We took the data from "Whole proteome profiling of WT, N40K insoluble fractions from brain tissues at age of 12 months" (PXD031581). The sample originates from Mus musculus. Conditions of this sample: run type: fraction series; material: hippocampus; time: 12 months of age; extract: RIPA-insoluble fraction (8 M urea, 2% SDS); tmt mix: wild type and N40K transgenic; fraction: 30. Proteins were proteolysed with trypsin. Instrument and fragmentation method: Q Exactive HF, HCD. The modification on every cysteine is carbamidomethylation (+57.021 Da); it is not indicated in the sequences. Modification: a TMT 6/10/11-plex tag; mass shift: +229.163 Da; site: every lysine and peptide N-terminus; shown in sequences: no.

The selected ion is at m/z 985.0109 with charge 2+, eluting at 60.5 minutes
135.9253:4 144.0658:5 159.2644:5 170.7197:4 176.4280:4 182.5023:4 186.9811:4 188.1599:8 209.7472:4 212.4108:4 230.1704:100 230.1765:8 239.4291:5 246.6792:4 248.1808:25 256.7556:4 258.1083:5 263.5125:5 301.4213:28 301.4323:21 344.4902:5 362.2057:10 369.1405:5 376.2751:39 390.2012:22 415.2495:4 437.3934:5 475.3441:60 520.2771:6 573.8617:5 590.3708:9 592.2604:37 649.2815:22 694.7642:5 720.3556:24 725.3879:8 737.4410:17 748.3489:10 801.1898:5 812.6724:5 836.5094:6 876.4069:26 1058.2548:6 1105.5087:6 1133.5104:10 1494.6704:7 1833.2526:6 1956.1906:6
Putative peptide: CSN[+0.9840]GVQQEVFDVK - almost certain, 98%
Elemental formula: C79[13C]8H139N19[15N]2O28S
Calculated mass: 1968.0028 Da
Precursor mass error: +2.2 ppm
Matched intensity: 65%
Bond coverage: 10 of 12
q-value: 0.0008
Protein: Formin-2 (Fmn2, Q9JL04)
Protein positions: 633-645
Observed mass: 1968.007 Da
Order not shown by the fragments: S2-N3, Q7-E8
What each peak is: 230.1704 [cleaved tag], 258.1083 [internal QE], 362.2057 [a1+], 376.2751 [y1+], 390.2012 [b1+], 475.3441 [y2+], 590.3708 [y3+], 592.2604 [b3+], 649.2815 [b4+], 720.3556 [a5+], 737.4410 [y4+], 748.3489 [b5+], 836.5094 [y5+], 876.4069 [b6+], 1105.5087 [a8+], 1133.5104 [b8+], 1494.6704 [b11+]